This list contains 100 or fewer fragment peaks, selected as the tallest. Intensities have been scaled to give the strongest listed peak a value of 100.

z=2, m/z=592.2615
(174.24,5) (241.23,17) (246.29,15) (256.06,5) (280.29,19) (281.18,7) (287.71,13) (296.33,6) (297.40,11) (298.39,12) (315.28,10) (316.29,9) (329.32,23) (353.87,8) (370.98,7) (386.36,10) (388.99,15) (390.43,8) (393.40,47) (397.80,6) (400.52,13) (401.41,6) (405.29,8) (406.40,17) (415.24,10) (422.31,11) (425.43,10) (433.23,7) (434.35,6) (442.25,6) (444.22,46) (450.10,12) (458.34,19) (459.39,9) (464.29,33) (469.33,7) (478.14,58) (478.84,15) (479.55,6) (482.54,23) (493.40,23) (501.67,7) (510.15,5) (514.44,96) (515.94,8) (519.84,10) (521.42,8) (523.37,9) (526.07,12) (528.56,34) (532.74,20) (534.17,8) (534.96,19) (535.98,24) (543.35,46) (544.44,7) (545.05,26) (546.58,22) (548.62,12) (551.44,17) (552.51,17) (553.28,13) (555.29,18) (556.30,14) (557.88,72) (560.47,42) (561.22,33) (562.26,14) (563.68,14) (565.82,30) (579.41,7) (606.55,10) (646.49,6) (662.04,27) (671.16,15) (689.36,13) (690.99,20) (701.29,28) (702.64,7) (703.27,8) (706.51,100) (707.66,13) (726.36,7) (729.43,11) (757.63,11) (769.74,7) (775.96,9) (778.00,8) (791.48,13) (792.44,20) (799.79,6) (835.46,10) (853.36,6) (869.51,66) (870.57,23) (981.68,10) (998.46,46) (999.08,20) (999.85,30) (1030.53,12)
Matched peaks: [(246.29, "y2+"), (315.28, "b3+"), (353.87, "y6++"), (393.40, "y3+"), (464.29, "y4+"), (478.14, "b4+"), (703.27, "b6-NH3+"), (706.51, "y6+"), (707.66, "y6+ iso1"), (791.48, "b7+"), (869.51, "y7+"), (870.57, "y7+ iso1"), (998.46, "y8+")]
Call: GQEYQNAM[+15.9949]AR (high)
PTMs: oxidation on M8; Elemental formula: C47H74N16O18S; Share of listed intensity explained: 24%; Bond coverage: 6 of 9; Organism: Drosophila melanogaster

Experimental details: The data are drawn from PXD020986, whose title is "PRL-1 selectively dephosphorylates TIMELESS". Sample from Drosophila melanogaster. Recorded for this sample: strain: S2; material: cells, immunoprecipitated gel band. Enzymatic digestion was performed using trypsin. Spectra were acquired by CID fragmentation; the instrument was LTQ Orbitrap Elite. The fragment scans are low resolution (about ±0.5 m/z).